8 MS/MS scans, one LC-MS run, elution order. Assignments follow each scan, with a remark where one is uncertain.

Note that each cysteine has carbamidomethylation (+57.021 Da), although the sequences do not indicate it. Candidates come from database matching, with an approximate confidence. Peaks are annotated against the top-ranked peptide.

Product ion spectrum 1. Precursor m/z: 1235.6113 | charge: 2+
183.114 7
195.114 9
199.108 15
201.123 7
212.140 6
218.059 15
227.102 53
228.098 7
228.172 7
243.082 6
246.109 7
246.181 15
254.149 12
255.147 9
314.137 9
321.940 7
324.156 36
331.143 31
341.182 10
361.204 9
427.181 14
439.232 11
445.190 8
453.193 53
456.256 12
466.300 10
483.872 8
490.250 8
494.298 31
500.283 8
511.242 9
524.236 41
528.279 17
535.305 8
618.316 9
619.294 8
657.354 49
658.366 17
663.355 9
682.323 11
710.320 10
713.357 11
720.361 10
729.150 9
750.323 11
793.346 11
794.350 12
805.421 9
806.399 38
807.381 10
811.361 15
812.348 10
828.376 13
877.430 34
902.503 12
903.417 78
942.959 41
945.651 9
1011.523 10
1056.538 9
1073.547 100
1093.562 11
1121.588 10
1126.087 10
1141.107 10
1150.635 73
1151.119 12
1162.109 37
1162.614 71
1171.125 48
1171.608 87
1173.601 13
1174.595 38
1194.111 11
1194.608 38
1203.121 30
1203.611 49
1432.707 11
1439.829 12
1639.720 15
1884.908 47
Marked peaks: y2 (246.181), y3 (361.204), y4 (490.250), y5 (618.316), y7 (806.399), y8 (877.430), y10 (1073.547), y11 (1174.595), b2 (201.123), y2-H2O (228.172), y10-NH3 (1056.538), b2-H2O (183.114), b3-H2O (254.149), b4-H2O (341.182)
Putative IDs:
1. LSASPEPPEEAWTPVASTQEDVK via the M+2 peak - high, 90%
Share of listed intensity explained: 18% | Backbone bonds with an ion: 9 of 22 | Source protein: Uncharacterized protein (LMXM_29_0900, E9B0L9) | Protein positions: 133-155 | Organism: Leishmania mexicana | Order taken from the database: L1-S2, A3-W12, P14-V15, S17-T18, V22-K23

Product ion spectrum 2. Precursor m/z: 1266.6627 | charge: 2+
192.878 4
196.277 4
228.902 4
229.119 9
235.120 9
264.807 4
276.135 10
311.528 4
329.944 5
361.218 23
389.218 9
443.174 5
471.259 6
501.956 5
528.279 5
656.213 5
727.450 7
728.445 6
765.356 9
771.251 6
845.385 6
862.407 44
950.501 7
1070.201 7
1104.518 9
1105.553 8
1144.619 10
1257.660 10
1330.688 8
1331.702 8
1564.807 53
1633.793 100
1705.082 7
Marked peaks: y6 (727.450), y10 (1144.619), y11 (1330.688), y13 (1564.807), b2 (276.135), b3 (389.218), b4-NH3 (471.259), b12-H2O 2+ (765.356), y11 isotope (1331.702)
Putative IDs:
1. QFIVEVNHPHWCGTVPTQLIR via the M+1 peak - high, 85%
2. anything else - very low, 15%
Share of listed intensity explained: 29% | Backbone bonds with an ion: 6 of 20 | Source protein: 40S ribosomal protein S24 (LMXM_36_2860, E9AT64) | Protein positions: 27-47 | Organism: Leishmania mexicana | Order taken from the database: Q1-F2, V4-H8, P9-H10, C12-V15, P16-R21

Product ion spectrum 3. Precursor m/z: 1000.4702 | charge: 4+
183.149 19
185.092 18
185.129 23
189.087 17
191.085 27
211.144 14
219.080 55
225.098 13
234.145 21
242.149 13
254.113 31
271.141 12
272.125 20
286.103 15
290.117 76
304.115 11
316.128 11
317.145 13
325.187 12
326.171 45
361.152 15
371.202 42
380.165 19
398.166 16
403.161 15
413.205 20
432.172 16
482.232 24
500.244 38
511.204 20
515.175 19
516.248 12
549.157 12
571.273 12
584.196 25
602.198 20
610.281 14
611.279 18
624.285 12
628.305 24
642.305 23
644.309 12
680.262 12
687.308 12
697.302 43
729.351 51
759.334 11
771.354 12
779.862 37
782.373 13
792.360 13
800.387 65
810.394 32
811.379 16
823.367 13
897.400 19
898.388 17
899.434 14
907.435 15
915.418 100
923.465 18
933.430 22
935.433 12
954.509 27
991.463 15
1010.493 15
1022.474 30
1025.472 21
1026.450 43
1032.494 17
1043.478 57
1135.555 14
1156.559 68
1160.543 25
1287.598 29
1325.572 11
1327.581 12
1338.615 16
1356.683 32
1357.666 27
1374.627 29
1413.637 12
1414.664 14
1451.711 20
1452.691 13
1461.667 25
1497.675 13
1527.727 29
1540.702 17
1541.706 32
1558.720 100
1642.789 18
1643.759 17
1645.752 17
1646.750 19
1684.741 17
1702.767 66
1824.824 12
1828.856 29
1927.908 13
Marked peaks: y2 (234.145), y3 (371.202), y4 (500.244), y5 (628.305), y6 (729.351), y7 (800.387), y8 (915.418), y9 (1043.478), y10 (1156.559), y11 (1287.598), y11 2+ (644.309), y12 (1374.627), y13 (1461.667), y14 (1558.720), y14 2+ (779.862), y15 (1645.752), y15 2+ (823.367), y16 (1702.767), b2 (189.087), b3 (304.115), b13 (1413.637), b14 (1541.706), b14 2+ (771.354), y4-H2O (482.232), y5-NH3 (611.279), y7-H2O (782.373), y8-H2O (897.400), y8-NH3 (898.388), y9-H2O (1025.472), y9-NH3 (1026.450), y14-H2O (1540.702), y16-H2O (1684.741), y17-H2O 2+ (899.434), y18-NH3 2+ (935.433), b3-H2O (286.103), b5-NH3 (515.175), b6-NH3 (602.198), b15-NH3 2+ (811.379), int. PL-CO (183.149), int. SP (185.092), int. AI (185.129), int. SM-CO (191.085), int. PL (211.144), int. SM (219.080), int. HS (225.098), int. LQ (242.149), int. SPS-H2O (254.113), int. SPS (272.125), int. SSAA (317.145), int. PLD (326.171), int. HNQ (380.165), int. PSSM (403.161), int. PLDS (413.205), int. MHNQ (511.204), int. PSSML (516.248), int. PLDSSA (571.273), y15 isotope (1646.750)
Putative IDs:
1. STDNNSLLSVMHNQPLDSSAAIGSPSSMLQDATQEHSK via the M+1 peak - very high, 98%
Share of listed intensity explained: 65% | Backbone bonds with an ion: 19 of 37 | Source protein: Cilia- and flagella-associated protein 61 N-terminal domain-containing protein (LMXM_26_0650, E9AY44) | Protein positions: 1145-1182 | Organism: Leishmania mexicana | Order taken from the database: S1-T2, N4-N13, P15-I22, S37-K38

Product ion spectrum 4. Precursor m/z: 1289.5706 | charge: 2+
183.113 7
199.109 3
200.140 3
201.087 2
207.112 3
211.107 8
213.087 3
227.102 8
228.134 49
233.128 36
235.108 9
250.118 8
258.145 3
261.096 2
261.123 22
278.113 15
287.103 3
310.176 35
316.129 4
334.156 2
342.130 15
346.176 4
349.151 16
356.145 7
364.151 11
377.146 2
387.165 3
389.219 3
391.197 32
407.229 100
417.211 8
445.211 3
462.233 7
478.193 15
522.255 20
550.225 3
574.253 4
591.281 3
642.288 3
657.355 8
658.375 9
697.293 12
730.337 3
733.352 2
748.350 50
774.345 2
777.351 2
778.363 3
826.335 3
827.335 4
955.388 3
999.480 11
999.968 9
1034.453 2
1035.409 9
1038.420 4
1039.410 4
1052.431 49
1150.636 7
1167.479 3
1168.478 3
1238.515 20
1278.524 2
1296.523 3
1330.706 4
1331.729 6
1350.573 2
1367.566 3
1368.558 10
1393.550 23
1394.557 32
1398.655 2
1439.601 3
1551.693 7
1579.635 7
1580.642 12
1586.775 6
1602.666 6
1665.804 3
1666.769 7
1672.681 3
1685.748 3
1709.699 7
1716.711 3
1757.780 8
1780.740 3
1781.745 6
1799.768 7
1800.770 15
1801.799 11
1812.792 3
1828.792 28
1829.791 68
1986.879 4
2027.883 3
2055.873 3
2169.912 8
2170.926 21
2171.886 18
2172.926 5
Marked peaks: y2 (310.176), y3 (407.229), y4 (522.255), y6 (748.350), y14 (1799.768), b2 (228.134), b3 (391.197), b4 (462.233), b5 (591.281), b6 (777.351), b14 (1828.792), b17 (2169.912), y3-H2O (389.219), y6-H2O (730.337), y14-H2O (1781.745), b2-NH3 (211.107), b4-NH3 (445.211), b5-NH3 (574.253), a2 (200.140), int. DPE (342.130), int. NYA (349.151), int. PEE (356.145), int. YAE (364.151), int. AEW (387.165), int. NYAE (478.193), int. RDYD (550.225), int. PEEFRD (774.345), y14 isotope (1800.770), b14 isotope (1829.791), b17 isotope (2170.926)
Putative IDs:
1. INYAEWPEEFRDYDPEDPYK via the M+2 peak - high, 90%
Share of listed intensity explained: 51% | Backbone bonds with an ion: 9 of 19 | Source protein: Uncharacterized protein (LMXM_33_4010, E9B5J6) | Protein positions: 49-68 | Organism: Leishmania mexicana | Order taken from the database: I1-N2, P7-D14, P15-E16, Y19-K20

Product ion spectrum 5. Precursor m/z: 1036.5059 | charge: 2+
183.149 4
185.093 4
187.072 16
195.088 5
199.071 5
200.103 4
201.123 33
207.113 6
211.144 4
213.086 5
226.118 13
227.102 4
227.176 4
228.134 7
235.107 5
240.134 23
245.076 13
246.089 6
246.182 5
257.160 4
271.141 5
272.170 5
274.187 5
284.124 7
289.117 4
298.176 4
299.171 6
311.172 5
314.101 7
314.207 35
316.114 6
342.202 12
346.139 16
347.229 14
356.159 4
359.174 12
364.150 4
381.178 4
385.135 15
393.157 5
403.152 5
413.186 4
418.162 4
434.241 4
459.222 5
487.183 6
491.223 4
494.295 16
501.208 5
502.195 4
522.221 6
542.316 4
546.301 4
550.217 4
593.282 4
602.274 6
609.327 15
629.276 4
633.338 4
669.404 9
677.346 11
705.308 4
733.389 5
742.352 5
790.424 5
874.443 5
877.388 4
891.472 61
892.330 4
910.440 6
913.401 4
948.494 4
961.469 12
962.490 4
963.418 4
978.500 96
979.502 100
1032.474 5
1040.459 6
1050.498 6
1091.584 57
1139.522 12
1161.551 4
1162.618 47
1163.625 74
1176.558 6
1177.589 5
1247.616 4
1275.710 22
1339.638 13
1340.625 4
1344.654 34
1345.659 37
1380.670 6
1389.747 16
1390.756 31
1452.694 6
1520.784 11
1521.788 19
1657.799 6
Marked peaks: y2 (274.187), y8 (891.472), y9 (978.500), y10 (1091.584), y10 2+ (546.301), y11 (1162.618), y12 (1275.710), y13 (1389.747), y14 (1520.784), b2 (187.072), b3 (316.114), b4 (403.152), b5 (550.217), y2-NH3 (257.160), y5-NH3 (633.338), y8-NH3 (874.443), y9-NH3 (961.469), b4-H2O (385.135), a5 (522.221), int. ISP (298.176), int. NLA (299.171), int. ESF-H2O (346.139), int. PSGN (356.159), int. MNL (359.174), int. ESF (364.150), int. FMN (393.157), y9 isotope (979.502), y11 isotope (1163.625), y13 isotope (1390.756), y14 isotope (1521.788)
Putative IDs:
1. ADESFMNLAISPSGNYVVR via the M+2 peak - very high, 99%
Share of listed intensity explained: 55% | Backbone bonds with an ion: 11 of 18 | Source protein: Uncharacterized protein (LMXM_36_5100, E9ATU4) | Protein positions: 883-901 | Organism: Leishmania mexicana | Order taken from the database: A1-D2, P12-V17, V18-R19

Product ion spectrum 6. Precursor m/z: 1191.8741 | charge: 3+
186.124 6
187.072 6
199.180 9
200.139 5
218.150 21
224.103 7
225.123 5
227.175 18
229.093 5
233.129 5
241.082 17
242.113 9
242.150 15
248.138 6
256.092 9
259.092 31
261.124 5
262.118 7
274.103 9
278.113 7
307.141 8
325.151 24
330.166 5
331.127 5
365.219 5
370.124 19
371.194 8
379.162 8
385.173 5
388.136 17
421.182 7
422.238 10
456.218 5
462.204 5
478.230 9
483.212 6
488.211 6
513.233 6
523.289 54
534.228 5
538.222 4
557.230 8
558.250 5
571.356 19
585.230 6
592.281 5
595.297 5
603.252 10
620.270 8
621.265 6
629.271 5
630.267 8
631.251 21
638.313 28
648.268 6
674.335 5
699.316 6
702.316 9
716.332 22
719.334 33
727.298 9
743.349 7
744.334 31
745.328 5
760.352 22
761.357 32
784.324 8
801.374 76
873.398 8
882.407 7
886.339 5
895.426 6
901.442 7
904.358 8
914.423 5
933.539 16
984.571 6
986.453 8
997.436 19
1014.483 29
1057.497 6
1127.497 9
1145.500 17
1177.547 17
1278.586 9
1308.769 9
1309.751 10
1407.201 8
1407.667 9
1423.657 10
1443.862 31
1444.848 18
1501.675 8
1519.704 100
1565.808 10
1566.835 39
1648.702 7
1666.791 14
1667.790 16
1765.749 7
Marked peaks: y2 (218.150), y3 (365.219), y4 (422.238), y5 (523.289), y6 (638.313), y7 (801.374), y9 (1014.483), y10 (1177.547), y11 (1278.586), y14 (1519.704), y14 2+ (760.352), y15 (1666.791), b5 (534.228), b6 (648.268), b7 (761.357), y2-H2O (200.139), y14-H2O (1501.675), b6-H2O (630.267), b6-NH3 (631.251), b7-H2O (743.349), b7-NH3 (744.334), int. PGS-H2O (224.103), int. PGS (242.113), int. SGE-H2O (256.092), int. SGE (274.103), int. EEE-H2O (370.124), int. ELQ (371.194), int. TYN (379.162), int. EEE (388.136), int. NNNI (456.218), int. TYNV (478.230), y15 isotope (1667.790)
Putative IDs:
1. ASFNNNIGSGESVEEELQFPGSTYNVYDTGFAK via the M+2 peak - moderate, 70%
2. ASFNNNIGSGESVEEELQ(deam)FPGSTYNVYDTGFAK via the M+1 peak - very low, 20%
Source protein: Uncharacterized protein (LMXM_31_0350, E9B2F6) | Protein positions: 338-370 | Organism: Leishmania mexicana

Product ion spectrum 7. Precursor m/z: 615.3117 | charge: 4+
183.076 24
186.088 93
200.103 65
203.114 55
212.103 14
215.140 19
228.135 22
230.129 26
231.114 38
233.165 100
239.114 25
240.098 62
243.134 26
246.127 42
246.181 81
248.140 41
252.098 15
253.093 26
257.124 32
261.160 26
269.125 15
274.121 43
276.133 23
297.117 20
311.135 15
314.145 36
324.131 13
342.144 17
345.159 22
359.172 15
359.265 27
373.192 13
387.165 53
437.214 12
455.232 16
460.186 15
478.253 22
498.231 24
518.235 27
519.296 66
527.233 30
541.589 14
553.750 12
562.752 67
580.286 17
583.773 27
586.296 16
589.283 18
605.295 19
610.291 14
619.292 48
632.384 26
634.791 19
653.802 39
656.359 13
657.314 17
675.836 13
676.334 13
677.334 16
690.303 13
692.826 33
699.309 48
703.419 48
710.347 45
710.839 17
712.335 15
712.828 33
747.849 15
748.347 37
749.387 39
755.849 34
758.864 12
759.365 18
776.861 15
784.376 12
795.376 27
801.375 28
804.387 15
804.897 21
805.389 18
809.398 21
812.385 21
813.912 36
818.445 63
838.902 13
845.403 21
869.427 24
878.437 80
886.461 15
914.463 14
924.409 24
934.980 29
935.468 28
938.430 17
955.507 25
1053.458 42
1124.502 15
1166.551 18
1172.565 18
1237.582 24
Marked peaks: y2 (246.181), y3 (359.265), y4 (519.296), y5 (632.384), y6 (703.419), y7 (818.445), y8 (955.507), y8 2+ (478.253), y11 2+ (656.359), y13 2+ (749.387), y14 2+ (813.912), y15 2+ (878.437), y16 2+ (934.980), b3 (186.088), b4 (314.145), b6 (589.283), y14-H2O 2+ (804.897), y14-NH3 2+ (805.389), y15-H2O 2+ (869.427), b4-NH3 (297.117), int. GAQ (257.124), int. HDA (324.131), int. AIC (345.159), int. CIV (373.192), int. LHDA (437.214), int. DAIC (460.186)
Putative IDs:
1. GGAQQFIEEADRSLHDAICIVK via the M+1 peak - very high, 99%
Share of listed intensity explained: 31% | Backbone bonds with an ion: 14 of 21 | Source protein: T-complex protein 1 subunit eta (LMXM_34_3860, E9B6R4) | Protein positions: 374-395 | Organism: Leishmania mexicana | Order taken from the database: G1-A3, Q5-F6, A10-D11, R12-L14, V21-K22

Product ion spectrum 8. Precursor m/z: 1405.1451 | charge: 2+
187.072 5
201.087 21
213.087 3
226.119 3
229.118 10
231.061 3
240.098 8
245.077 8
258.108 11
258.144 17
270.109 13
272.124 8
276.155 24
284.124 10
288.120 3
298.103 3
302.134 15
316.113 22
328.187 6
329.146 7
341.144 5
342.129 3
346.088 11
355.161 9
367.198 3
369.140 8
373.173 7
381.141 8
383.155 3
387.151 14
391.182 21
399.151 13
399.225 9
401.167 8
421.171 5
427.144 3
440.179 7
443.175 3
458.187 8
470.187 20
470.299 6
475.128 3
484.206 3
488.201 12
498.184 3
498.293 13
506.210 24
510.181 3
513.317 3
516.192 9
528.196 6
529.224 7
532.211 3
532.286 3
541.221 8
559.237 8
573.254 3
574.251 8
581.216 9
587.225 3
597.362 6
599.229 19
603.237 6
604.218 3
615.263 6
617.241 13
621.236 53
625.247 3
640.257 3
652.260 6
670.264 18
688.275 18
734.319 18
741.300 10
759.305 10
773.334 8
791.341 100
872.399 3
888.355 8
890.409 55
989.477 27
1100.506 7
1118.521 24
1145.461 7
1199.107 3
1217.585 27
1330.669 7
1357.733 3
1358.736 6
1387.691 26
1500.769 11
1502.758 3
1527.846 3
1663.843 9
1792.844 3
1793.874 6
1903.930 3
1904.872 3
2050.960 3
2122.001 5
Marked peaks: y2 (276.155), y3 (391.182), y4 (506.210), y5 (621.236), y6 (734.319), y7 (791.341), y8 (890.409), y9 (989.477), y10 (1118.521), y11 (1217.585), y12 (1330.669), y13 (1387.691), y14 (1500.769), y15 (1663.843), y18 (2050.960), y19 (2122.001), b2 (201.087), b3 (316.113), b4 (387.151), b5 (488.201), b6 (617.241), b7 (688.275), b9 (888.355), y2-H2O (258.144), y3-H2O (373.173), y7-H2O (773.334), y8-H2O (872.399), y10-H2O (1100.506), y17-H2O (1903.930), b3-H2O (298.103), b4-H2O (369.140), b5-H2O (470.187), b6-H2O (599.229), b7-H2O (670.264), b8-H2O (741.300), a3 (288.120), int. DA (187.072), int. VE (229.118), int. DD (231.061), int. ED (245.077), int. EAA (272.124), int. ATE-H2O (284.124), int. ATE (302.134), int. VEV (328.187), int. DDD (346.088), int. GIVE (399.225), int. EAAE (401.167), int. DDDE (475.128)
Putative IDs:
1. AEDATEAAEQ(deam)EYLGIVEVVGIDDDEK - low, 60%
2. AEDATEAAEQEYLGIVEVVGIDDDEK via the M+1 peak - very low, 25%
Source protein: Uncharacterized protein (LMXM_27_1220, E9AZ25) | Protein positions: 124-149 | Organism: Leishmania mexicana

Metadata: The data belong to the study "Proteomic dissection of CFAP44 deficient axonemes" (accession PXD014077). Sample species: Leishmania mexicana MHOM/GT/2001/U1103. Sample details: strain: MHOM/GT/2001/U1103 Cas9 T7; material: flagellar skeletons (axonemes) of promastigotes; genotype: parental (Cas9 T7); extract: detergent- and salt-insoluble flagellar skeleton fraction. Proteolysis was carried out with trypsin. Fragmentation: HCD; instrument: Q Exactive.